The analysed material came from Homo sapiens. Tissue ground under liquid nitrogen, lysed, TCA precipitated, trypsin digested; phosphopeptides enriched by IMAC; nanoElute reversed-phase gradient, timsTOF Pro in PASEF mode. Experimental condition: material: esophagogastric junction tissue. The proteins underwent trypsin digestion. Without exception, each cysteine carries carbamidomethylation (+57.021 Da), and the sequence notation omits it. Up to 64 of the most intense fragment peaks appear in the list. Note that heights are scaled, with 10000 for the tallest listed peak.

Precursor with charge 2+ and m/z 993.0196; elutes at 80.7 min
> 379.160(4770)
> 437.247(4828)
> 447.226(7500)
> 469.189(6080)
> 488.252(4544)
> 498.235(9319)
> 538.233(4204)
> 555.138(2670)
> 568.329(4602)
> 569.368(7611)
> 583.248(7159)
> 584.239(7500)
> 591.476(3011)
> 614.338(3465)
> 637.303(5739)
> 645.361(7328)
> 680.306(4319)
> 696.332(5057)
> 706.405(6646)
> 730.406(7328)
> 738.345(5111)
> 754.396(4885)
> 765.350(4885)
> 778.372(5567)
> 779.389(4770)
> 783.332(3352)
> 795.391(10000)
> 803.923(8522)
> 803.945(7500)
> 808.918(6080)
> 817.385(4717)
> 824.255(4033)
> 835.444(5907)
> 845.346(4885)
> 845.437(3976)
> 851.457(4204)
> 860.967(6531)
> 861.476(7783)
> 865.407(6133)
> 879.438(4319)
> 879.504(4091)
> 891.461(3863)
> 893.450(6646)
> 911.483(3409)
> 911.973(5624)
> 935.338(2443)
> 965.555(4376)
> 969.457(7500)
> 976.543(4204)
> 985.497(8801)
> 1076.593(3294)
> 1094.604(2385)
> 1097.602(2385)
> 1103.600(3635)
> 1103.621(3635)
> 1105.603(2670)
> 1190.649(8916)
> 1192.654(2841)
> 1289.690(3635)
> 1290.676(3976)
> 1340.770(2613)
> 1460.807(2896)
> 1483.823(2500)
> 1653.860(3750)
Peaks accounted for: 754.396 [y6]; 891.461 [y7 +H]; 1103.600 [y9 +LV]; 1190.649 [y10 +S]; 1289.690 [y11 +V]; 645.361 [y11++]; 730.406 [y13++ +GI]; 803.945 [y14++ +F]; 860.967 [y15++ +N]; 911.483 [y16++ +T]; 379.160 [b3 +YTN]; 583.248 [b5 +FG]; 696.332 [b6 +I]; 795.391 [b7 +V]; 1094.604 [b10 +SLV]; 778.372 [b7-NH3]; 865.407 [b8-NH3]; 1076.593 [b10-H2O]; 861.476 [y15++ isotope]
Best hit: YTNFGIVSLVHGDFFIR
Probability correct: 0.99
Next best: none in contention
Modifications: none; Calculated monoisotopic mass: 1984.0207 Da; Mass error: +2.0 ppm; Bonds covered: 10 of 16; Organism: Homo sapiens